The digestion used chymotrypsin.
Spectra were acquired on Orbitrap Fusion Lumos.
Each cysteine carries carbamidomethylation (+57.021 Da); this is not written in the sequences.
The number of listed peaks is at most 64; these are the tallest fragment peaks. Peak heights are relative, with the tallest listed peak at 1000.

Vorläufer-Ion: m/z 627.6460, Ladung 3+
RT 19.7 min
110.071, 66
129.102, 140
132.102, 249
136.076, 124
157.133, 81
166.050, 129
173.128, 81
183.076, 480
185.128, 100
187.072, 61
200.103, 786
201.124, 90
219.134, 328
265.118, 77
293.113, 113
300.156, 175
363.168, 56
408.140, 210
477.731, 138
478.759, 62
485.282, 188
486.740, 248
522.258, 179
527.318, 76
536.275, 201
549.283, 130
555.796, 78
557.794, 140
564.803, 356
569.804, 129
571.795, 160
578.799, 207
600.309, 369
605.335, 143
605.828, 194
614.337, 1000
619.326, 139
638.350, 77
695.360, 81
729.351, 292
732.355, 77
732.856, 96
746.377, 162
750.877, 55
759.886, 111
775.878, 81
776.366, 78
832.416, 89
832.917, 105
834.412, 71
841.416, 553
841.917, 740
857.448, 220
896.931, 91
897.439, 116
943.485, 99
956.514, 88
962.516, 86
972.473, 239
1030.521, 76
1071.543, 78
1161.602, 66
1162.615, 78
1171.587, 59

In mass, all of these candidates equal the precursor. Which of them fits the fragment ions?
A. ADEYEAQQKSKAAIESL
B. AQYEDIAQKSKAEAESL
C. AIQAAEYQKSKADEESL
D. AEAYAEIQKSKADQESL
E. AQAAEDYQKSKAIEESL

B, that is, AQYEDIAQKSKAEAESL. The number of matched b and y ions is 3 for A, 10 for B, 3 for C, 2 for D and 4 for E.

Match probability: 0.99
Ions assigned:
200.103	b2+
841.917	y15++ isotope
841.416	y15++
183.076	b2-NH3+
219.134	y2+
132.102	y1+
408.140	int(YED)
300.156	int(DIA)
136.076	imm Y
897.439	y16-NH3++ isotope
759.886	y14++
832.917	y15-H2O++ isotope
896.931	y16-NH3++
201.124	y2-H2O+
832.416	y15-H2O++
962.516	y9+
695.360	y13++
1162.615	y11+ isotope
834.412	y8+
1161.602	y11+
363.168	b3+
750.877	y14-H2O++